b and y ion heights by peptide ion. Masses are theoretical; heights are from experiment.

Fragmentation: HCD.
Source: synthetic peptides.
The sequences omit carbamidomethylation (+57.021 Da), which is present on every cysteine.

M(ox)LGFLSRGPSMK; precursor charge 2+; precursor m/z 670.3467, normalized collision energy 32
  1079.567 : 100.0% y10+
  261.127 : 45.6% b2+
  875.477 : 41.2% y8+
  762.393 : 40.2% y7+
  540.287 : 28.7% y10++
  1022.545 : 24.9% y9+
  318.148 : 23.9% b3+
  147.113 : 22.4% y1+
  1062.540 : 18.6% b10+
  596.829 : 14.2% y11++
  1192.651 : 11.7% y11+
  519.260 : 10.8% y5+
  278.153 : 10.1% y2+
  465.217 : 9.1% b4+
  675.361 : 7.5% y6+
  511.776 : 6.1% y9++
  462.238 : 4.9% y4+
  531.774 : 3.9% b10++
  821.434 : 3.8% b7+
  878.455 : 3.0% b8+
  365.185 : 2.2% y3+
  578.301 : 1.9% b5+
  439.731 : 1.3% b8++

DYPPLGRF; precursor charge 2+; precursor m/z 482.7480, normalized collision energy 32
  589.346 : 100.0% y5+
  343.703 : 91.4% y6++
  686.398 : 51.2% y6+
  295.176 : 35.1% y5++
  492.293 : 11.9% y4+
  379.209 : 5.8% y3+
  279.098 : 5.6% b2+
  166.086 : 4.1% y1+
  322.187 : 0.6% y2+
  473.203 : 0.6% b4+
  400.208 : 0.5% b7++

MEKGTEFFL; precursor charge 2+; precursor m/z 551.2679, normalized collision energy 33
  823.365 : 100.0% b7+
  279.170 : 70.9% y2+
  132.102 : 61.9% y1+
  676.297 : 44.7% b6+
  970.434 : 21.6% b8+
  841.445 : 16.2% y7+
  389.185 : 12.0% b3+
  261.090 : 11.0% b2+
  412.186 : 7.7% b7++
  547.254 : 7.5% b5+
  446.207 : 4.3% b4+
  338.652 : 4.1% b6++

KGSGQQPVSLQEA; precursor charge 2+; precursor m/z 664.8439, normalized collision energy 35
  586.294 : 100.0% b6+
  782.416 : 43.2% b8+
  869.448 : 33.2% b9+
  458.236 : 25.6% b5+
  982.532 : 25.2% b10+
  347.156 : 21.3% y3+
  435.227 : 21.2% b9++
  342.177 : 15.0% b7++
  293.651 : 14.9% b6++
  219.098 : 12.0% y2+
  1110.590 : 9.8% b11+
  391.711 : 9.2% b8++
  683.347 : 5.8% b7+
  743.393 : 5.3% y7+
  620.320 : 4.5% b12++
  273.156 : 4.4% b3+
  460.240 : 4.1% y4+
  871.452 : 3.7% y8+
  186.124 : 3.5% b2+
  491.769 : 2.4% b10++
  547.272 : 2.3% y5+

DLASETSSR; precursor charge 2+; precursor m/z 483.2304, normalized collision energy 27
  737.342 : 100.0% y7+
  666.305 : 72.8% y6+
  229.118 : 59.8% b2+
  450.231 : 22.0% y4+
  579.273 : 19.6% y5+
  300.155 : 16.1% b3+
  349.183 : 6.2% y3+
  369.175 : 5.2% y7++
  387.187 : 2.9% b4+
  175.119 : 2.1% y1+
  333.656 : 1.7% y6++
  262.151 : 1.7% y2+
  425.717 : 0.7% y8++
  290.140 : 0.6% y5++
  617.278 : 0.4% b6+
  850.427 : 0.4% y8+

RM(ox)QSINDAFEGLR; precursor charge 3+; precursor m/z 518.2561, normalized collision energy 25
  621.336 : 100.0% y5+
  474.267 : 58.3% y4+
  632.318 : 46.0% b5+
  519.234 : 38.7% b4+
  921.442 : 38.6% y8+
  431.198 : 34.5% b7++
  345.224 : 33.3% y3+
  692.373 : 27.2% y6+
  807.400 : 23.6% y7+
  932.425 : 22.0% b8+
  861.388 : 16.8% b7+
  311.171 : 15.1% y5++
  432.202 : 13.2% b3+
  260.121 : 12.5% b4++
  466.716 : 8.8% b8++
  746.361 : 8.1% b6+
  175.119 : 7.3% y1+
  373.684 : 5.4% b6++
  316.663 : 3.5% b5++
  288.203 : 2.6% y2+
  461.225 : 2.6% y8++
  304.144 : 2.5% b2+
  346.690 : 2.1% y6++
  540.251 : 2.0% b9++
  404.203 : 1.8% y7++
  216.605 : 1.5% b3++
  1079.494 : 1.2% b9+
  604.772 : 0.8% b10++

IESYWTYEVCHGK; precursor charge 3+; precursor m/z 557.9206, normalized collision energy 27
  715.314 : 100.0% y11++
  779.835 : 52.7% y12++
  243.134 : 52.2% b2+
  590.266 : 44.7% y9++
  993.446 : 40.7% y8+
  892.398 : 37.1% y7+
  729.335 : 33.6% y6+
  600.292 : 22.2% y5+
  501.224 : 18.7% y4+
  671.798 : 16.4% y10++
  1179.525 : 15.7% y9+
  446.703 : 9.3% y7++
  341.193 : 8.5% y3+
  497.227 : 7.6% y8++
  204.134 : 7.3% y2+
  330.166 : 5.5% b3+
  679.309 : 2.6% b5+
  300.650 : 2.1% y5++
  147.113 : 2.0% y1+
  493.229 : 2.0% b4+
  365.171 : 1.6% y6++
  1342.589 : 0.8% y10+
  943.420 : 0.6% b7+

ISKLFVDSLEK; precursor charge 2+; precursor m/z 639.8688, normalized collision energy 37
  837.435 : 100.0% y7+
  950.519 : 72.2% y8+
  476.271 : 69.0% y4+
  690.367 : 52.6% y6+
  591.298 : 51.3% y5+
  442.302 : 38.4% b4+
  276.155 : 38.1% y2+
  147.113 : 35.6% y1+
  329.218 : 35.5% b3+
  201.123 : 30.7% b2+
  389.239 : 22.4% y3+
  539.811 : 14.4% y9++
  1165.646 : 10.0% y10+
  1078.614 : 9.9% y9+
  583.327 : 6.6% y10++
  589.371 : 5.2% b5+
  803.466 : 4.6% b7+
  890.498 : 4.6% b8+
  688.439 : 2.7% b6+
  402.237 : 1.2% b7++
  445.753 : 0.6% b8++
  1003.582 : 0.6% b9+

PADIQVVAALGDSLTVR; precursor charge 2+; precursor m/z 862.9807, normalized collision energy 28
  1101.626 : 100.0% y11+
  1002.558 : 95.8% y10+
  624.335 : 71.1% b6+
  931.521 : 68.9% y9+
  284.124 : 61.2% b3+
  747.400 : 58.0% y7+
  525.267 : 50.0% b5+
  860.484 : 42.7% y8+
  1200.695 : 41.7% y12+
  397.208 : 39.5% b4+
  1328.753 : 36.6% y13+
  723.404 : 33.0% b7+
  575.351 : 23.9% y5+
  865.478 : 22.0% b9+
  794.441 : 20.7% b8+
  175.119 : 16.7% y1+
  690.378 : 12.4% y6+
  978.562 : 6.9% b10+
  1150.610 : 5.3% b12+
  169.097 : 4.1% b2+